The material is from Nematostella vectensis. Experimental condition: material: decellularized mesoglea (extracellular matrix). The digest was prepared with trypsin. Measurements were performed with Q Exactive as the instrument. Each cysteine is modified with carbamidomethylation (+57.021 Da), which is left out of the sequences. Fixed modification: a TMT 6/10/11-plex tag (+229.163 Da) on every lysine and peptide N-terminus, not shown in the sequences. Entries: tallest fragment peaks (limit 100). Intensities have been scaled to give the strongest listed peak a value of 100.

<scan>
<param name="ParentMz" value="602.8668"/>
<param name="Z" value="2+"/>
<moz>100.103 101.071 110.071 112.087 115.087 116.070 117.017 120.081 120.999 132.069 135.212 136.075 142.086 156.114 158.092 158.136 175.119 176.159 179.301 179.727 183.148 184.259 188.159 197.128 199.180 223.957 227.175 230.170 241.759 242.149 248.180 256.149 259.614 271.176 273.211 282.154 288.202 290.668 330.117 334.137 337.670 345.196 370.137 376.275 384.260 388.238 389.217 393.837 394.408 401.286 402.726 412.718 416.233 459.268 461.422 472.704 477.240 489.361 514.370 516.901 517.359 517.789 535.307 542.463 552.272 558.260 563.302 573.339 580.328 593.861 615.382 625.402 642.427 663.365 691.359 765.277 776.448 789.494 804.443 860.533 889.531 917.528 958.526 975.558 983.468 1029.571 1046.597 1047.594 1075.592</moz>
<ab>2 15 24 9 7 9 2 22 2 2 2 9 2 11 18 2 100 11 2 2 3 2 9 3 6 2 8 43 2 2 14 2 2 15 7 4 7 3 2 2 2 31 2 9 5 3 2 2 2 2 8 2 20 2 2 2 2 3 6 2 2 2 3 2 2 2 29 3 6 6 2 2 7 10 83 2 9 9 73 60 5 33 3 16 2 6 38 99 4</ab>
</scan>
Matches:
* DAFQLLLR (0.99)
Calculated mass: 1203.7178 Da | Precursor error: +1.0 ppm | Intensity explained: 63% | Protein's organism: Nematostella vectensis | Order not shown by the fragments: none
Matched peaks: 175.119: y1, 288.202: y2, 401.286: y3, 514.370: y4, 642.427: y5, 789.494: y6, 860.533: y7, 345.196: b1, 416.233: b2, 563.302: b3, 691.359: b4, 804.443: b5, 917.528: b6, 158.092: y1-NH3, 271.176: y2-NH3, 384.260: y3-NH3, 625.402: y5-NH3, 388.238: a2, 535.307: a3, 663.365: a4, 776.448: a5, 889.531: a6, 593.861: prec-H2O 2+, 199.180: LL-CO internal, 227.175: LL internal, 242.149: QL internal, 389.217: FQL internal, 101.071: immonium Q, 112.087: immonium R-NH3, 120.081: immonium F, 230.170: intact tag